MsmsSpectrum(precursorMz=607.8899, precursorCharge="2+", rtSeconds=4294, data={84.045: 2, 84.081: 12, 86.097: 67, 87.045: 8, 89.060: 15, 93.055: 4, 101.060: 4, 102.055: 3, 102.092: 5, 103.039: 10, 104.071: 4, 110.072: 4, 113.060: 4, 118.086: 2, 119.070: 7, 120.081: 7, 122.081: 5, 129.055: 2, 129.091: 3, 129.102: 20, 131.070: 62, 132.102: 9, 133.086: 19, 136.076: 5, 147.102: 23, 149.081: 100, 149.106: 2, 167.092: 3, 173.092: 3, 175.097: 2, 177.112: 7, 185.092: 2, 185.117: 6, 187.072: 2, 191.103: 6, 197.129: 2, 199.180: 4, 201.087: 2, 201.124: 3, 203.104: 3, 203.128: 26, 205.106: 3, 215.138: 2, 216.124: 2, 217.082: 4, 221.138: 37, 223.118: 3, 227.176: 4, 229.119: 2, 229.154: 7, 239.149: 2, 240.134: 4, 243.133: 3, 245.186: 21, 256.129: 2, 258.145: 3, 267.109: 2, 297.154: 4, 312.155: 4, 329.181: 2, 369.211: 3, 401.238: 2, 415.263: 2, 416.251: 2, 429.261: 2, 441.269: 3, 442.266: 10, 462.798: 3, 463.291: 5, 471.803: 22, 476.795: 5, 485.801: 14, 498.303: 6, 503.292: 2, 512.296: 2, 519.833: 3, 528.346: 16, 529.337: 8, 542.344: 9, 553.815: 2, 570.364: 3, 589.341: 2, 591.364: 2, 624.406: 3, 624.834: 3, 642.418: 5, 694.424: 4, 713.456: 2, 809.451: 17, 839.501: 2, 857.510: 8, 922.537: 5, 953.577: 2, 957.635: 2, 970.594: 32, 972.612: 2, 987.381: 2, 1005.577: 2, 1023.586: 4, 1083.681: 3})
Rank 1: KEAIKSSLIIL
Confidence in the match: 99%
Could also be: nothing close
Modifications: none; Chemical formula: C56H103N13O16; Mass error: +0.6 ppm; Bonds covered: 7 of 10; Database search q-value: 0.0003; Source protein: Proteasome subunit alpha type-5 (PSMA5, P28066); Location: 192-202; Measured neutral mass: 1213.765 Da; Order not fixed by the main ion series: K1-E2, S6-L8
Fragment assignments: 84.045: Imm-E-H2O, 84.081: Imm-K-NH3, 86.097: Imm-L/I, 102.055: Imm-E, 132.102: y1, 227.176: y2-H2O, 240.134: b2-H2O, 245.186: y2, 258.145: b2, 312.155: b3-NH3, 329.181: b3, 401.238: int. SSLI, 416.251: int. IKSS, 429.261: b8++, 442.266: b4, 476.795: b9-H2O++, 485.801: b9++, 542.344: b10++, 570.364: b5, 839.501: b8-H2O, 857.510: b8, 953.577: b9-NH3, 957.635: y9, 970.594: b9, 1083.681: b10

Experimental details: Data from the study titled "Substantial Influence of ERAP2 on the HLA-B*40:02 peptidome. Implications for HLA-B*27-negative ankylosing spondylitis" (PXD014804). Sampled organism(s): Homo sapiens. The study asks how the aminopeptidase ERAP2 shapes the peptide repertoire presented by HLA-B*40:02, an MHC class I allele linked to ankylosing spondylitis. HLA-B*40:02-bound peptides from wild-type and CRISPR ERAP2-knockout C1R-B*40:02 transfectant cells were compared by label-free quantitative LC-MS/MS, with three independent preparations per cell line. The peptides were not produced by a protease digestion step. Spectra were acquired by HCD fragmentation; the instrument was Q Exactive.